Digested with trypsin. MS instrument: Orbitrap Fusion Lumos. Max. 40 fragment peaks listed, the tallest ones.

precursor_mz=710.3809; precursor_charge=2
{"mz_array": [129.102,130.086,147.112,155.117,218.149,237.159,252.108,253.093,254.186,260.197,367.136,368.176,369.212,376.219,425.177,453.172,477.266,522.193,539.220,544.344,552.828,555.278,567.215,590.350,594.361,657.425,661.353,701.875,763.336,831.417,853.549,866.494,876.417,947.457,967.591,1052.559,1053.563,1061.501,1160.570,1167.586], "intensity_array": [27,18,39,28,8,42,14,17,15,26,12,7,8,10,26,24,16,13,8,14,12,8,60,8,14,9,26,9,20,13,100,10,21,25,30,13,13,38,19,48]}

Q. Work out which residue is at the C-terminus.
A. Lysine, i.e. K.

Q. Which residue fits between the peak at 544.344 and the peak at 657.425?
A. The step is 113.081; leucine or isoleucine (L/I) has residue mass 113.084 and matches it.

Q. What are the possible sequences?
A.
1. AEDHNPVLANVLK - 0.99

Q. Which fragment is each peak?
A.
  147.112 y1
  260.197 y2
  544.344 y5
  657.425 y6
  853.549 y8
  967.591 y9
  552.828 y10++
  453.172 b4
  567.215 b5
  763.336 b7
  876.417 b8
  947.457 b9
  1061.501 b10
  1160.570 b11
  129.102 y1-H2O
  130.086 y1-NH3
  425.177 a4
  539.220 a5
  701.875 parent-NH3++
  252.108 int(HN)
  253.093 int(DH)
  367.136 int(DHN)
  594.361 int(PVLANV)

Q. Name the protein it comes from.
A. Transcriptional regulator, LysR family (Fjoh_3299, A5FEQ6), residues 271 to 283.

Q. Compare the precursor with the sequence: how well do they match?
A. The theoretical value, m/z 710.3832, yields a relative error of -3.2 ppm.

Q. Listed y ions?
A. y1, y2, y5, y6, y8, y9 and y10.

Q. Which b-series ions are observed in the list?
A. b4, b5, b7, b8, b9, b10 and b11.